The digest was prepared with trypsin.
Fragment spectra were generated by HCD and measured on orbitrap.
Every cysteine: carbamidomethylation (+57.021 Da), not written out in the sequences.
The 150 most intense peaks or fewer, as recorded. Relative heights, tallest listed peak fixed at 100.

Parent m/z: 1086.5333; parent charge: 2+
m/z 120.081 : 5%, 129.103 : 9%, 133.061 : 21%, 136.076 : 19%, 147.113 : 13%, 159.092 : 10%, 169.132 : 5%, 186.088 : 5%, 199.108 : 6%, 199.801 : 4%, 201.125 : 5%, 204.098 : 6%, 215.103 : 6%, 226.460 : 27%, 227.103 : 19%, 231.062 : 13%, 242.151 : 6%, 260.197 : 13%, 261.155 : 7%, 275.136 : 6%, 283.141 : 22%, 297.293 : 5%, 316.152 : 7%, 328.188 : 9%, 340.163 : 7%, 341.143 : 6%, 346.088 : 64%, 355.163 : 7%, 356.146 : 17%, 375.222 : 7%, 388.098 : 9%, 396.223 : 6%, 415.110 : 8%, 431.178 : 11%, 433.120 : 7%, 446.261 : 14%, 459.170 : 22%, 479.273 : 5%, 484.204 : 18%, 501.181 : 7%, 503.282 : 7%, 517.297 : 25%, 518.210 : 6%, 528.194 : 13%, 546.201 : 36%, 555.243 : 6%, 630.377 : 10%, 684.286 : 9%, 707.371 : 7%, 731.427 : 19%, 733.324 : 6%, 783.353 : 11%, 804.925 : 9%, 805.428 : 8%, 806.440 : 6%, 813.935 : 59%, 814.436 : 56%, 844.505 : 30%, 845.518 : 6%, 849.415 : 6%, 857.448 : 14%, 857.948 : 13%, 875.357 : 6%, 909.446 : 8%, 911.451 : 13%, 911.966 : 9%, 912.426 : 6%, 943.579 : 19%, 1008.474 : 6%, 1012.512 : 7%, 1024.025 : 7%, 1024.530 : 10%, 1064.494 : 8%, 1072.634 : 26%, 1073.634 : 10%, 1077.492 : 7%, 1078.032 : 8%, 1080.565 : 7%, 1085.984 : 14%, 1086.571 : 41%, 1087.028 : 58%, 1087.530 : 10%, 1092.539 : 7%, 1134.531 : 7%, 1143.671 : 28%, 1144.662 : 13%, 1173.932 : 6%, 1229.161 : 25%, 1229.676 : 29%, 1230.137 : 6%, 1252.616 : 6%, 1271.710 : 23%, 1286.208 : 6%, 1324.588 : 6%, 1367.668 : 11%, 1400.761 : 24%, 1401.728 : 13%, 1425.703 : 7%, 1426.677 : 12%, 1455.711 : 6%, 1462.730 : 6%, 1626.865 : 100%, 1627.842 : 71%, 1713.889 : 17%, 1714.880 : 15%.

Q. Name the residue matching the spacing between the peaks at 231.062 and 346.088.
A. They sit 115.026 apart, and that matches aspartate (D) (residue mass 115.027).

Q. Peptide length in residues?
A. It has 20 residues.

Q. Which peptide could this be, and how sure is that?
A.
#1 DDDLSPEEQAEVLTLAADLK | confident, 99%

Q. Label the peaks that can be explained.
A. 147.113 [y1] | 260.197 [y2] | 375.222 [y3] | 446.261 [y4] | 517.297 [y5] | 630.377 [y6] | 731.427 [y7] | 844.505 [y8] | 943.579 [y9] | 1072.634 [y10] | 1143.671 [y11] | 1271.710 [y12] | 1400.761 [y13] | 1626.865 [y15] | 813.935 [y15^2] | 1713.889 [y16] | 857.448 [y16^2] | 231.062 [b2] | 346.088 [b3] | 459.170 [b4] | 546.201 [b5] | 129.103 [y1-H2O] | 804.925 [y15-H2O^2] | 528.194 [b5-H2O] | 431.178 [a4] | 518.210 [a5] | 1078.032 [p-NH3^2] | 199.108 [int(PE-CO)] | 201.125 [int(LS)] | 227.103 [int(PE)] | 316.152 [int(DLS)] | 356.146 [int(PEE)] | 484.204 [int(PEEQ)] | 555.243 [int(PEEQA)] | 684.286 [int(PEEQAE)] | 805.428 [y15-H2O^2 M+1] | 814.436 [y15^2 M+1] | 857.948 [y16^2 M+1] | 1073.634 [y10 M+1] | 1714.880 [y16 M+1]

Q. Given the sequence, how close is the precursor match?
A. theoretical_mz=1086.5313; error=+1.8 ppm.

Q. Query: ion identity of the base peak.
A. Assignment for m/z 1626.865: y15, i.e. the last 15 residues (PEEQAEVLTLAADLK), charge 1+.

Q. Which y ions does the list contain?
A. y1, y2, y3, y4, y5, y6, y7, y8, y9, y10, y11, y12, y13, y15 and y16.